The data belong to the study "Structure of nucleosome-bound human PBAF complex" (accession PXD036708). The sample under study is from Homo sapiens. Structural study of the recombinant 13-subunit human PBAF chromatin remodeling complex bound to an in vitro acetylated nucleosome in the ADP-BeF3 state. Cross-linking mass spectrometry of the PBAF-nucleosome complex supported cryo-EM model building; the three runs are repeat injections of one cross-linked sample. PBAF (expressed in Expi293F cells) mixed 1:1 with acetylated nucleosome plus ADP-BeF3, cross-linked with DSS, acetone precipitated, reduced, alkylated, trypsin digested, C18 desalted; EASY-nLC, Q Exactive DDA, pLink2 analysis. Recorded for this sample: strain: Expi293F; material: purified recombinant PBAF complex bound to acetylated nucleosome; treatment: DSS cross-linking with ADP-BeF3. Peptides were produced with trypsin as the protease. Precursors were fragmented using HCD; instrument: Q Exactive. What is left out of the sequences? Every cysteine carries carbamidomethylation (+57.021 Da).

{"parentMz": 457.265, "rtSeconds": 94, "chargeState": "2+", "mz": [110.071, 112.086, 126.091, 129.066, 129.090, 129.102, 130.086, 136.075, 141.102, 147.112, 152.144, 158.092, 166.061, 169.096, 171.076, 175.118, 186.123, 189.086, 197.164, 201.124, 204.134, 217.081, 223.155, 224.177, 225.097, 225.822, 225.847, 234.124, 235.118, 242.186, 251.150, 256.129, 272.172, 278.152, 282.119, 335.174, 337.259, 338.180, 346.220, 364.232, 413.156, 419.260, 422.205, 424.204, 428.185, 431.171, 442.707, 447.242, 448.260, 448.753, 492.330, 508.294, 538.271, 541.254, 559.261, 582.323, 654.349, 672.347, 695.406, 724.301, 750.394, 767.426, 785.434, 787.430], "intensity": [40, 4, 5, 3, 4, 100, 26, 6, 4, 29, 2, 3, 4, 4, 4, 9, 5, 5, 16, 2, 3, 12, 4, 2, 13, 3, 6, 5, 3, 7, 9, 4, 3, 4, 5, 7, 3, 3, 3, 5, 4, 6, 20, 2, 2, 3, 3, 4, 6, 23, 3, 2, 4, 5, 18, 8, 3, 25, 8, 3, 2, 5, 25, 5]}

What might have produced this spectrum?
KLLHSGMK [secure, 99%]

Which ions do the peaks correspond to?
- 129.102: y1-H2O
- 110.071: immonium H
- 147.112: y1
- 130.086: y1-NH3
- 672.347: y6
- 785.434: y7
- 448.753: p-NH3 2+
- 422.205: y4
- 559.261: y5
- 225.097: int. HS
- 251.150: int. LH
- 242.186: b2
- 335.174: y3
- 448.260: p-H2O 2+
- 767.426: b7
- 541.254: y5-H2O
- 282.119: int. HSG
- 364.232: int. LLH
- 413.156: int. HSGM
- 278.152: y2
- 223.155: int. LH-CO
- 337.259: b3-H2O
- 492.330: b4
- 338.180: int. LHS
- 224.177: b2-H2O
- 750.394: b7-NH3

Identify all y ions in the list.
y1, y2, y3, y4, y5, y6 and y7.